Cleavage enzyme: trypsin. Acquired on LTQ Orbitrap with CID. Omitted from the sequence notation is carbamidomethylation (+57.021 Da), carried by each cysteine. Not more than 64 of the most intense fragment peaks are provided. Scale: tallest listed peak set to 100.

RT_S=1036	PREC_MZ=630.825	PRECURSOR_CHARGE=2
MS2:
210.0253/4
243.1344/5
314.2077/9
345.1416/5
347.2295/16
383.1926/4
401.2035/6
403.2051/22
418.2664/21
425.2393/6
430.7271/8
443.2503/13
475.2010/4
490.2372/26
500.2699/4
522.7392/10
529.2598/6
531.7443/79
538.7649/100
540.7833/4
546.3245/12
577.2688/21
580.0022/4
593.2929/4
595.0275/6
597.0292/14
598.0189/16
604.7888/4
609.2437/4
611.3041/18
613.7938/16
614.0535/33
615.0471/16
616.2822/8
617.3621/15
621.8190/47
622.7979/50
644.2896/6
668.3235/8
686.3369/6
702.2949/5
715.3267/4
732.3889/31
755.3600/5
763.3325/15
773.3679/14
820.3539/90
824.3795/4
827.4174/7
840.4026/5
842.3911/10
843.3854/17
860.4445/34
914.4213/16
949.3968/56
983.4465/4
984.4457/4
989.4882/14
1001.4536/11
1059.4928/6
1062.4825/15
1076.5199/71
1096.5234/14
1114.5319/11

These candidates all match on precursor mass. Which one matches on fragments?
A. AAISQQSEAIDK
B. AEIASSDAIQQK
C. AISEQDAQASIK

C: AISEQDAQASIK. The counts of b and y ions that match are 2 for A, 1 for B and 18 for C.

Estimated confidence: confident
Peaks accounted for: int. SEQ (345.1416), y3 (347.2295), b4-H2O (383.1926), b4 (401.2035), y4 (418.2664), y8²⁺ (430.7271), b5 (529.2598), y10²⁺ (538.7649), y5 (546.3245), y6 (617.3621), p-H2O²⁺ (621.8190), b6 (644.2896), b7 (715.3267), y7 (732.3889), b8 (843.3854), y8 (860.4445), b9 (914.4213), b10-H2O (983.4465), b10-H2O isotope (984.4457), y9 (989.4882), b10 (1001.4536), y10-NH3 (1059.4928), y10 (1076.5199), b11-H2O (1096.5234), b11 (1114.5319)